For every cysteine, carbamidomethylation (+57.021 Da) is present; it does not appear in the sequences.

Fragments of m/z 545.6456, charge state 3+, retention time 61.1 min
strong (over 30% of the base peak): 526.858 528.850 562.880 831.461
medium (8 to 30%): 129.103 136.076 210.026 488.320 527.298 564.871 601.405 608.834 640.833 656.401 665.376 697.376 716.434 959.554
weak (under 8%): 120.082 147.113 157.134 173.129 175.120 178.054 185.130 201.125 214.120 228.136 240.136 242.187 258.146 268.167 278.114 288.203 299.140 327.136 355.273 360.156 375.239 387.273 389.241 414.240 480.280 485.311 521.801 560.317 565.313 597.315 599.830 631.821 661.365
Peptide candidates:
1. LKLSSM(ox)KDDLTVLR	0.99
Chemical formula: C70H127N19O23S
Explained intensity: 39%
Protein match: Betaine lipid synthase (BTA1, Q6DN05)
Protein positions: 22-35
Precursor neutral mass: 1633.915 Da
Order not fixed by the main ion series: L1-K2, S5-M6
Explained peaks: 175.12: y1, 242.19: b2, 288.20: y2, 355.27: b3, 387.27: y3, 480.28: y8 2+, 488.32: y4, 565.31: y10-CH4SO 2+, 597.32: y10 2+, 601.41: y5, 608.83: y11-CH4SO 2+, 631.82: y11-H2O 2+, 640.83: y11 2+, 665.38: y12-CH4SO 2+, 697.38: y12 2+, 716.43: y6, 831.46: y7, 959.55: y8

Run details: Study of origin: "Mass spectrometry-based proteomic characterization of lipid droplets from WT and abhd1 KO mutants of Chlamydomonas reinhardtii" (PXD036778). Sampled organism(s): Chlamydomonas reinhardtii. Lipid droplets isolated by sucrose gradient flotation from French-press lysed N-starved cells, detergent and salt washed, trypsin digested, nanoLC-MS/MS on Q Exactive HF, label-free. The sample was digested using trypsin. Mass spectrometer: Q Exactive HF.